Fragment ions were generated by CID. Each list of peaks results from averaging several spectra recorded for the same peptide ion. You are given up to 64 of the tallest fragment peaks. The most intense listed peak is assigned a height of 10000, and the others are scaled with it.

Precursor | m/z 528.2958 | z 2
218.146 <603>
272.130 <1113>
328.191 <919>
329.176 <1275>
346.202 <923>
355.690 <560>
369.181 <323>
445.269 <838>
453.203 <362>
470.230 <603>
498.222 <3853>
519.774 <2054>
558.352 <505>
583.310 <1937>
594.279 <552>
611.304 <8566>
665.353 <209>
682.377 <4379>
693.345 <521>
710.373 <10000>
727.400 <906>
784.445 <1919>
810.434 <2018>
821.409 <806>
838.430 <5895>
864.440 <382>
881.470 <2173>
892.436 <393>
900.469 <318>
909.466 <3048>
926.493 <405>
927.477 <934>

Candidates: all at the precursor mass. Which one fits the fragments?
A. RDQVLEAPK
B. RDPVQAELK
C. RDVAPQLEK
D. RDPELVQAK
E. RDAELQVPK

Selected: D, RDPELVQAK. The counts of b and y ions that match are 3 for A, 4 for B, 3 for C, 13 for D and 3 for E.

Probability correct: 99%
Peak labels: {"218.146": "y2", "272.130": "b2", "328.191": "y3-H2O", "329.176": "y3-NH3", "346.202": "y3", "355.690": "b6^2", "369.181": "b3", "445.269": "y4", "470.230": "a4", "498.222": "b4", "519.774": "parent-NH3^2", "558.352": "y5", "583.310": "a5", "594.279": "b5-NH3", "611.304": "b5", "682.377": "a6", "693.345": "b6-NH3", "710.373": "b6", "784.445": "y7", "810.434": "a7", "821.409": "b7-NH3", "838.430": "b7", "881.470": "a8", "892.436": "b8-NH3", "909.466": "b8"}